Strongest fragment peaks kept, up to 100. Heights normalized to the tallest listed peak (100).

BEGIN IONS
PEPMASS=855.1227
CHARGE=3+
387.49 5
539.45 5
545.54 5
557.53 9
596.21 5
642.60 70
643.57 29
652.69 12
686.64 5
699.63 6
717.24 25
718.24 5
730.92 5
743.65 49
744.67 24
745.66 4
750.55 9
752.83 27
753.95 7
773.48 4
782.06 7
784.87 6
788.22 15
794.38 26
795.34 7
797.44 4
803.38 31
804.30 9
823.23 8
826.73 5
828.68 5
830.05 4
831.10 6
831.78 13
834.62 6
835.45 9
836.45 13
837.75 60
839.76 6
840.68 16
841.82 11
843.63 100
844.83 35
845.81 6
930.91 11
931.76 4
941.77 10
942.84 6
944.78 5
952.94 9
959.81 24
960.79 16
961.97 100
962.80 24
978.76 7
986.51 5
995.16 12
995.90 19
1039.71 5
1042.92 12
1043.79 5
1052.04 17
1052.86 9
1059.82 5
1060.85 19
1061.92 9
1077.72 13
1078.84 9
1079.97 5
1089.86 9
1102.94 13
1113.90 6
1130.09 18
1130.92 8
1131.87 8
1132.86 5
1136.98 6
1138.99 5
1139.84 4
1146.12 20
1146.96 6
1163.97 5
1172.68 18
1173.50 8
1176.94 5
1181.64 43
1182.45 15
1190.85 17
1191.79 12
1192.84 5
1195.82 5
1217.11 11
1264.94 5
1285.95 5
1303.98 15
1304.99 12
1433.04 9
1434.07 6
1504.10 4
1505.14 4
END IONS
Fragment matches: 387.49 -> y3+ | 545.54 -> y5+ | 557.53 -> b6+ | 642.60 -> y6+ | 643.57 -> y6+ isotope | 652.69 -> b12++ | 686.64 -> b7+ | 717.24 -> b13++ | 743.65 -> y7+ | 744.67 -> y7+ isotope | 752.83 -> b14++ | 803.38 -> b15++ | 840.68 -> y8-H2O+ | 841.82 -> y8-H2O+ isotope | 941.77 -> y9-H2O+ | 942.84 -> y9-H2O+ isotope | 952.94 -> b18-H2O++ | 959.81 -> y9+ | 960.79 -> y9+ isotope | 961.97 -> b18++ | 978.76 -> b9+ | 1059.82 -> b10-H2O+ | 1060.85 -> y10+ or y19++ | 1077.72 -> b10+ | 1078.84 -> b10+ isotope | 1138.99 -> b22++ | 1190.85 -> b11+ | 1191.79 -> b11+ isotope | 1285.95 -> b12-H2O+ | 1303.98 -> b12+ | 1304.99 -> b12+ isotope | 1433.04 -> b13+ | 1434.07 -> b13+ isotope | 1504.10 -> b14+ | 1505.14 -> b14+ isotope
Best hit: IAASTIEYEVLLEATTDTPGTVLR
Confidence: firm, 99%
Runners-up: none
Modified residues: none | Elemental formula: C113H187N27O40 | Theoretical neutral mass: 2562.3429 Da | Precursor error: +1.3 ppm | Matched intensity: 45% | Backbone bonds with an ion: 14 of 23 | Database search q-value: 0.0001 | Order taken from the database: I1-I6, Y8-E9, T16-D17, G20-T21, L23-R24

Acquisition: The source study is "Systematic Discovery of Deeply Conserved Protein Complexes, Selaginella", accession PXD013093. The sample was sourced from Selaginella moellendorffii. Experimental condition: run type: fraction series; material: green tissue; extract: native protein extract, size exclusion chromatography; fraction: SEC fraction 20. The proteins were cleaved with trypsin. The instrument used was Orbitrap Fusion Lumos. The fragment scans are low resolution (about ±0.5 m/z).